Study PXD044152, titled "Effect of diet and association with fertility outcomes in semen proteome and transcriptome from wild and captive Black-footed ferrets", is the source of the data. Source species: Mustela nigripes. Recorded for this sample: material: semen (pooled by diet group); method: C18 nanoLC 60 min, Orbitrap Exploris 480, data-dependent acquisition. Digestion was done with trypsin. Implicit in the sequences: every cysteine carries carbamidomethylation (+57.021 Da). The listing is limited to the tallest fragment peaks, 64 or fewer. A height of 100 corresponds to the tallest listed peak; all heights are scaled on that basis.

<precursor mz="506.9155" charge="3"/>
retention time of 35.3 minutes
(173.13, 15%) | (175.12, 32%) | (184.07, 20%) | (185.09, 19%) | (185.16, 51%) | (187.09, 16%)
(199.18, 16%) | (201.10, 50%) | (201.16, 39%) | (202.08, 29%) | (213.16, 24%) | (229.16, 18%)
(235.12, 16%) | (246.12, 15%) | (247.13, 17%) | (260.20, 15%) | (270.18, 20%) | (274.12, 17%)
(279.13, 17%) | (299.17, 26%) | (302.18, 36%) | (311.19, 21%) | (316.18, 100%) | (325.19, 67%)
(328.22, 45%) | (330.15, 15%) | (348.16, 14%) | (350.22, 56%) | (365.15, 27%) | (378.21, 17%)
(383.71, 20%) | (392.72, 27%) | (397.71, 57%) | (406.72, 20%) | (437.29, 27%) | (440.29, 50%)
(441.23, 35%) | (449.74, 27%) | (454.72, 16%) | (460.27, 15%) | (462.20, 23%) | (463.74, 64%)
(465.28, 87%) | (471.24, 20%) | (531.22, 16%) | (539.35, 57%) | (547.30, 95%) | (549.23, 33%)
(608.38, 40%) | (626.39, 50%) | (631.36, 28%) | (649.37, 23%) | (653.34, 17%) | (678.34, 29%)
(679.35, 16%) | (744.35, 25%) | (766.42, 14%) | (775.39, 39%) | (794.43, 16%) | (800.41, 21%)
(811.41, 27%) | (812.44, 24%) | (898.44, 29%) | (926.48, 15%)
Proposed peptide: VFHSLCPMSWVR
Match probability: 90%
Close rivals: none in contention
Molecular formula: C69H103N19O16S2; Backbone bonds with an ion: 6 of 11; From protein: Cytochrome c oxidase subunit (COX6B2, M3Y833); Protein positions: 62-73; Order not shown by the fragments: V1-S4, L5-C6, W10-V11
Fragment ions: 175.12 y1 +R; 460.27 y3 +WV; 547.30 y4 +S; 678.34 y5 +M; 775.39 y6 +P; 471.24 b4; 744.35 b6 +LC